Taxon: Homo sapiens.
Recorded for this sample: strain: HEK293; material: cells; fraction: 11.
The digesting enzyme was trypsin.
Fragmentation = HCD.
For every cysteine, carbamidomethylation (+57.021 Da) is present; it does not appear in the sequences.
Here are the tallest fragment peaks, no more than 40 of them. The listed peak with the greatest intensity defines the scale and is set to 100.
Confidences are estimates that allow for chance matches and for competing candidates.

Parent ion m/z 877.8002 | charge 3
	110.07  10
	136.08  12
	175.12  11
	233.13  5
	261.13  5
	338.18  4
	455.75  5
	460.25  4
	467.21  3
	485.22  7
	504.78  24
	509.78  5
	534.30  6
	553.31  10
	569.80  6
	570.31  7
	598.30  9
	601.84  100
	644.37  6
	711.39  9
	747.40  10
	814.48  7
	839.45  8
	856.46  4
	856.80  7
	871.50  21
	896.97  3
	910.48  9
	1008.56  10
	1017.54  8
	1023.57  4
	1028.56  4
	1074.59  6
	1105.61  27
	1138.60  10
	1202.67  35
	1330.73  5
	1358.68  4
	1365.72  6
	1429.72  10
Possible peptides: {"M[Oxidation]LSHLLQALDYGAPPHGGIALGLDR": "confident"}
Mods: oxidation on M1
Molecular formula: C117H187N33O34S
Calculated monoisotopic mass: 2630.3639 Da
Observed mass: 2630.379 Da
Order not shown by the fragments: M1-L2, S3-H4, G18-I19, A20-L21, G22-D24
Ion assignments:
* 110.07 = imm(H)
* 136.08 = imm(Y)
* 175.12 = y1
* 233.13 = a2
* 261.13 = b2
* 338.18 = int. LSH
* 455.75 = b8++
* 460.25 = y4
* 467.21 = b4-H2O
* 485.22 = b4
* 504.78 = y10++
* 534.30 = b5-CH4SO
* 553.31 = y11++
* 569.80 = b10++
* 570.31 = a5
* 598.30 = b5
* 601.84 = y12++
* 644.37 = y6
* 711.39 = b6
* 747.40 = y15++
* 814.48 = y8
* 839.45 = b7
* 856.46 = parent-CH4SO+++
* 856.80 = parent-CH4SO+++ M+1
* 871.50 = y9
* 896.97 = y18++
* 910.48 = b8
* 1008.56 = y10
* 1017.54 = y20++
* 1023.57 = b9
* 1074.59 = b10-CH4SO
* 1105.61 = y11
* 1138.60 = b10
* 1202.67 = y12
* 1330.73 = y14
* 1358.68 = b12
* 1365.72 = b13-CH4SO
* 1429.72 = b13